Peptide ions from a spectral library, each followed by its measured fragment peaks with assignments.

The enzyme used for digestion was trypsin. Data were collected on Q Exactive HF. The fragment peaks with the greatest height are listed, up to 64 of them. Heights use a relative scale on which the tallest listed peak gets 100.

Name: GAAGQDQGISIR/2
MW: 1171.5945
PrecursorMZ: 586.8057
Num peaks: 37
120.081 25
129.066 38 b2
129.102 100
130.050 13
130.087 23
136.076 36
147.113 21
155.081 36
158.094 17 y1-NH3
159.090 12
169.096 12
173.129 22
175.119 63 y1
186.089 12 int(GQ)
187.072 11
187.108 13
199.070 11
200.103 14 b3
209.139 13
212.103 17
216.614 29
223.158 11
226.119 16
240.134 12
257.125 17 b4
272.172 45
288.203 13 y2
375.236 43 y3
488.316 15 y4
545.345 52 y5
673.399 33 y6
694.346 15
711.380 43
788.438 49 y7
789.422 13
973.498 29 y9
1044.550 11 y10
Match confidence: 0.99